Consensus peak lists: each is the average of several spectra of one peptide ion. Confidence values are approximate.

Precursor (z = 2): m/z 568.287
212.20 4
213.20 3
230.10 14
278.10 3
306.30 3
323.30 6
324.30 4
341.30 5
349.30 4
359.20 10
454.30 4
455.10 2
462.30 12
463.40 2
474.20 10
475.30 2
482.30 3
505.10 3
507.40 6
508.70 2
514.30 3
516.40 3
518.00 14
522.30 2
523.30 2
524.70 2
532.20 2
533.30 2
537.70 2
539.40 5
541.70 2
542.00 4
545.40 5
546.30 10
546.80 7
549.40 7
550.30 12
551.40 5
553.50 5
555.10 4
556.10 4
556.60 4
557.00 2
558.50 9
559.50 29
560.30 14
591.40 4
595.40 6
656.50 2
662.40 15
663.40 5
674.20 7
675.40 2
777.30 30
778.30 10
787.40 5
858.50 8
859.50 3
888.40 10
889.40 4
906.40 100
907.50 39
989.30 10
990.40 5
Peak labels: {"y2 +MK": 278.10, "y3 +A": 349.30, "y4 +L": 462.30, "y5 +E": 591.40, "y6 +A": 662.40, "y7 +D": 777.30, "y8 +E": 906.40, "y9++ +K": 518.00, "b2 +TK": 230.10, "b3 +E": 359.20, "b4 +D": 474.20, "b5 +A": 545.40, "b6 +E": 674.20, "b7 +L": 787.40, "b8 +A": 858.50, "b9 +M": 989.30, "y8-H2O": 888.40, "b2-H2O": 212.20, "b3-H2O": 341.30, "precursor-H2O++": 559.50, "y4 iso1": 463.40, "b4 iso1": 475.30, "y6 iso1": 663.40, "y7 iso1": 778.30, "b8 iso1": 859.50, "y8 iso1": 907.50, "b9 iso1": 990.40}
Sequences that fit:
- TKEDAELAMK (0.99)
Elemental formula: C47H82N12O18S; Calculated monoisotopic mass: 1134.5591 Da; Share of listed intensity explained: 69%; Cleavages seen: 9 of 9; Order not fixed by the main ion series: none

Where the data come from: Organism of origin: Rattus norvegicus. Which fragmentation method? CID. Fragment tolerance: 0.5 m/z.